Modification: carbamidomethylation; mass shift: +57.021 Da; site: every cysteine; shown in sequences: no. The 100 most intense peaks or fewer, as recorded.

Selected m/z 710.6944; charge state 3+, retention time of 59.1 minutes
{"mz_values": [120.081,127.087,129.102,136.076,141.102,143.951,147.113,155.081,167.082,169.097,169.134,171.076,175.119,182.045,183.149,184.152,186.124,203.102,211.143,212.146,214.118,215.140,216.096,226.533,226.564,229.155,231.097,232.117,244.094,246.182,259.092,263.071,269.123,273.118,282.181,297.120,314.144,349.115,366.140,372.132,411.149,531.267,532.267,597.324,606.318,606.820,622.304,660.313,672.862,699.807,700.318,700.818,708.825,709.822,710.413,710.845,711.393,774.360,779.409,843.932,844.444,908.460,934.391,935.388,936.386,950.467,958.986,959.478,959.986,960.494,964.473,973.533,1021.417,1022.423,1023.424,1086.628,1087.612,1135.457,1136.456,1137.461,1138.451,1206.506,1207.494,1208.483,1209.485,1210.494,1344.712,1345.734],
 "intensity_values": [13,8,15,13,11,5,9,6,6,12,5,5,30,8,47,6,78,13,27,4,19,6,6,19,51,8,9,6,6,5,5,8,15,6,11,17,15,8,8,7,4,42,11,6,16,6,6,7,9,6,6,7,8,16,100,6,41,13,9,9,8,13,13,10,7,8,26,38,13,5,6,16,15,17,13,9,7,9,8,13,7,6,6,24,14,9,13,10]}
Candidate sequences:
- NVTEENVEEINSLREQVK, high
PTMs: none | Formula: C88H148N26O35 | Calculated mass: 2129.0600 Da | Precursor error: +0.6 ppm | Bonds covered: 9 of 17 | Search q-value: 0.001 | Protein match: Reverse gyrase (rgy, H9UDK4) | Observed mass: 2129.061 Da
Fragment ions: y1-H2O = 129.102 | y1 = 147.113 | a2 = 186.124 | b2 = 214.118 | y2-NH3 = 229.155 | y2 = 246.182 | y11^2 = 672.862 | y13^2 = 779.409 | y14^2 = 843.932 | y15^2 = 908.460 | y16-NH3^2 = 950.467 | y16^2 = 958.986 | y8 = 973.533 | y9 = 1086.628 | y11 = 1344.712

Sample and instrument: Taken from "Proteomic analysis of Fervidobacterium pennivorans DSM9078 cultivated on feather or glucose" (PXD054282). The origin of the sample is Fervidobacterium pennivorans DSM 9078. Experimental condition: strain: DSM 9078; genome: CP003260. Cleavage enzyme: trypsin. For these measurements the instrument was Orbitrap Exploris 480.